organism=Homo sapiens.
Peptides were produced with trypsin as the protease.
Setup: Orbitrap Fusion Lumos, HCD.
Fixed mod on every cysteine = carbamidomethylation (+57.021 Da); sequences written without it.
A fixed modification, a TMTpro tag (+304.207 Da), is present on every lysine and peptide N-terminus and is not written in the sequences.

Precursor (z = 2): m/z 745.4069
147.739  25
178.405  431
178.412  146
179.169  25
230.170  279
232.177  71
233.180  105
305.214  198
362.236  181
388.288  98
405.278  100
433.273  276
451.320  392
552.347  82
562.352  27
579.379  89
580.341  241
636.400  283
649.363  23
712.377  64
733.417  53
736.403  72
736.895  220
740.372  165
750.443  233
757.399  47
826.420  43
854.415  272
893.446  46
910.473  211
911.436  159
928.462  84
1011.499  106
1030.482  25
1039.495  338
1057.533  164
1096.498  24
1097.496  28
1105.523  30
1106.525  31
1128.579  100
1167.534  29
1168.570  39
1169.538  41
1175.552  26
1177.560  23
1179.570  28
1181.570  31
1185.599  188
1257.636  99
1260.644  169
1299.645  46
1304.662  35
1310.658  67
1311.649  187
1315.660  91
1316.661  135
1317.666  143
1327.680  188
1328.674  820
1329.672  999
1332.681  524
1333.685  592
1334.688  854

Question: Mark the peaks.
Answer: {"451.320": "y1", "1039.495": "b7", "636.400": "y3", "433.273": "b2", "854.415": "b5", "580.341": "b3", "750.443": "y4", "736.895": "prec-NH3²⁺", "910.473": "y5", "305.214": "whole tag", "362.236": "b1", "740.372": "b4", "1057.533": "y6", "911.436": "b6", "1011.499": "a7", "405.278": "a2", "1128.579": "y7", "579.379": "y2", "552.347": "a3", "736.403": "prec-H2O²⁺", "712.377": "a4", "733.417": "y4-NH3", "893.446": "y5-NH3", "826.420": "a5", "562.352": "y2-NH3"}

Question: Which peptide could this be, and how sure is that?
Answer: GAFCNGQK
Match confidence: 99%

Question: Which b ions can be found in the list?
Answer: b1, b2, b3, b4, b5, b6 and b7.

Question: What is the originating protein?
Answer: Inositol monophosphatase 1 (IMPA1, P29218), residues 138 to 145.